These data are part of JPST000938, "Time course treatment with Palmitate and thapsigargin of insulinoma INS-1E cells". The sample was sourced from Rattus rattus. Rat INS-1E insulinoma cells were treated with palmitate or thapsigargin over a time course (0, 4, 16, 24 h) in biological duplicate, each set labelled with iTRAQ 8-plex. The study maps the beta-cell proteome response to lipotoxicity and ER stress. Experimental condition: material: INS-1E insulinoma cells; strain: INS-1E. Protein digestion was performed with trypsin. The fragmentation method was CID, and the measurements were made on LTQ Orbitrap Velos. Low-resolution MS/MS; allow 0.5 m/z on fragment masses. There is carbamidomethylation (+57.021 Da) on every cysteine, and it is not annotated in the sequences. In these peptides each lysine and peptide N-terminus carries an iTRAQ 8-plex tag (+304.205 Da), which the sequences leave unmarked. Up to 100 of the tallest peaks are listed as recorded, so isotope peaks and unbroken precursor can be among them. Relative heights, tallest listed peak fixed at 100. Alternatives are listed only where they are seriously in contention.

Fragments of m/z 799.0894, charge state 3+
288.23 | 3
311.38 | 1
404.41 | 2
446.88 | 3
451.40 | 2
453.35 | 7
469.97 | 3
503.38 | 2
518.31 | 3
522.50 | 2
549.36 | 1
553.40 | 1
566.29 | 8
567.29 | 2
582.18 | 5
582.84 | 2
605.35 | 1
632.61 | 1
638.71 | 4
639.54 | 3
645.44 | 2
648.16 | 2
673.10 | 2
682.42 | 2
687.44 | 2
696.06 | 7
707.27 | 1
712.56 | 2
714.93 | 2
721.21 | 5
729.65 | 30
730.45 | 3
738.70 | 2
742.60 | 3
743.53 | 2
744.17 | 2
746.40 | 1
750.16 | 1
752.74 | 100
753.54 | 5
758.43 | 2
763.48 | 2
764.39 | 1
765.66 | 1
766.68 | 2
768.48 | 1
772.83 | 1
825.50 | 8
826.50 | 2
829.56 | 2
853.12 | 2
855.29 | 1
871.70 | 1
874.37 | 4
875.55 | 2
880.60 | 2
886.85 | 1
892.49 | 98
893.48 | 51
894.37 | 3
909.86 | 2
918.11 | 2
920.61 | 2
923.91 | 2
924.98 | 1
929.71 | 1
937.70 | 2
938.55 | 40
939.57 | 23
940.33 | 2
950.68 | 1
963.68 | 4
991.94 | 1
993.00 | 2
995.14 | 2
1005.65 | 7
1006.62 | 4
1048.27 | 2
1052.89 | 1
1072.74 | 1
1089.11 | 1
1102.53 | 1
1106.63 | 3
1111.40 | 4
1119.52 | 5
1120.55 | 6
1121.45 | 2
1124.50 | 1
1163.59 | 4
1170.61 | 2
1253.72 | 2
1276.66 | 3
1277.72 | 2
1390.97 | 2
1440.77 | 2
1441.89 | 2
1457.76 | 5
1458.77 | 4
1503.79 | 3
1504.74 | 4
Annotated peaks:
y(2)	288.23
y(4)	518.31
y(7)	892.49
y(7)²⁺	446.88
y(8)	1005.65
y(8)²⁺	503.38
y(9)	1119.52
y(11)²⁺	645.44
y(13)	1457.76
y(13)²⁺	729.65
b(6)	825.50
b(7)	938.55
b(9)	1106.63
b(10)	1163.59
b(11)	1276.66
b(12)²⁺	696.06
b(13)	1503.79
b(13)²⁺	752.74
y(7)-H2O	874.37
b(6) 13C	826.50
y(7)-H2O 13C	875.55
y(7) 13C	893.48
y(8) 13C	1006.62
b(11) 13C	1277.72
y(13) 13C	1458.77
Interpretation: TFAGSGIPAGINIPNYDDLR
Posterior probability: 99%
Calculated monoisotopic mass: 2394.2486 Da | Mass error: -0.9 ppm | Intensity explained: 68% | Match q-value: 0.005 | Observed mass: 2394.246 Da | Order taken from the database: T1-G6, P8-A9, P14-Y16, L19-R20